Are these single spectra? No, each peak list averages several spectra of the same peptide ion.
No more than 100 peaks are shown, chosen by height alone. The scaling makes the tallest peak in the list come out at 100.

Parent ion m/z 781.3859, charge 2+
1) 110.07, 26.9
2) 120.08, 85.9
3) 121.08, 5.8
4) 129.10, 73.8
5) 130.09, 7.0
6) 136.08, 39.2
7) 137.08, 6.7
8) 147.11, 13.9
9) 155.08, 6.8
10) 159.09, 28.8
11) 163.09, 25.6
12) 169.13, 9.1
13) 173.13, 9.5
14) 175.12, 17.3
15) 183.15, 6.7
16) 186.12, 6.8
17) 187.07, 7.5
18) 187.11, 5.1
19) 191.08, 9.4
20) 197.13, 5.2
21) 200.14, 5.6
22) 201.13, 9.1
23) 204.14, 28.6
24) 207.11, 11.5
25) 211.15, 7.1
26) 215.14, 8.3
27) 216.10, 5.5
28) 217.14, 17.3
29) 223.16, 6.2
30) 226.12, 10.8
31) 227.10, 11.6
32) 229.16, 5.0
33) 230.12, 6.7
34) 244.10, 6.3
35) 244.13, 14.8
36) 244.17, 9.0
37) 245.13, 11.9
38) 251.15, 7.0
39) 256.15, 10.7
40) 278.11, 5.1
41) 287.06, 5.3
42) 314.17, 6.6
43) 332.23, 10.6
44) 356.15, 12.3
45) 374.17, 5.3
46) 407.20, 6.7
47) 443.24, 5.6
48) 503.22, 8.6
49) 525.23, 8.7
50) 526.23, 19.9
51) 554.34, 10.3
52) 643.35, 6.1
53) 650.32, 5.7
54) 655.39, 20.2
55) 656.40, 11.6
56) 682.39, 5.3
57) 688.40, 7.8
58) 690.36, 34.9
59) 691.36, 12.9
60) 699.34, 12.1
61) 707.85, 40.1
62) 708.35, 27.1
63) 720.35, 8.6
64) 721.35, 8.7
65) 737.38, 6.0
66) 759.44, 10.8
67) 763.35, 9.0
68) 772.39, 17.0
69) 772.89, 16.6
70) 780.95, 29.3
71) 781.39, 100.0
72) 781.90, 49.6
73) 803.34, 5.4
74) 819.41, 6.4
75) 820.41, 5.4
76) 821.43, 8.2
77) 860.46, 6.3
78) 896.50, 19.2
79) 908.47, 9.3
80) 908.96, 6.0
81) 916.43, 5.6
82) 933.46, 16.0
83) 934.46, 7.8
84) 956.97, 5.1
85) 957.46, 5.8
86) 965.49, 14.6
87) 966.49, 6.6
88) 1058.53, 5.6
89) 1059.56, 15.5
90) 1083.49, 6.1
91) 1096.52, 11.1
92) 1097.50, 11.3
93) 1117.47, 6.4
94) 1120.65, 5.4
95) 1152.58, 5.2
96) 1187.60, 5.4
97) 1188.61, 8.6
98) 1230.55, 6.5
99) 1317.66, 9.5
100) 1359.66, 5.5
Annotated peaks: {"147.11": "y1 +K", "204.14": "y2 +G", "332.23": "y3 +K", "688.40": "y6 +ENL", "759.44": "y7 +A", "896.50": "y8 +H", "1059.56": "y9 +Y", "1188.61": "y10 +E", "1317.66": "y11 +E", "707.85": "y12++ +P", "245.13": "b2 +FP", "374.17": "b3 +E", "503.22": "b4 +E", "803.34": "b6 +YH", "1117.47": "b9 +AEN", "1230.55": "b10 +L", "129.10": "y1-H2O", "130.09": "y1-NH3", "186.12": "y2-H2O", "187.11": "y2-NH3", "650.32": "y11-H2O++", "699.34": "b12-H2O++", "217.14": "a2", "772.39": "parent-H2O++", "781.39": "parent++", "356.15": "internal PEE", "110.07": "imm H", "120.08": "imm F", "136.08": "imm Y", "121.08": "imm F M+1", "137.08": "imm Y M+1", "708.35": "y12++ M+1", "772.89": "parent-H2O++ M+1", "781.90": "parent++ M+1"}
Possible sequences:
  FPEEYHAENLKGK 0.99
Modifications: none
Calculated mass: 1560.7573 Da
Species: Escherichia coli
Order not fixed by the main ion series: E8-N9

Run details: Sample species: Escherichia coli. These are HCD spectra.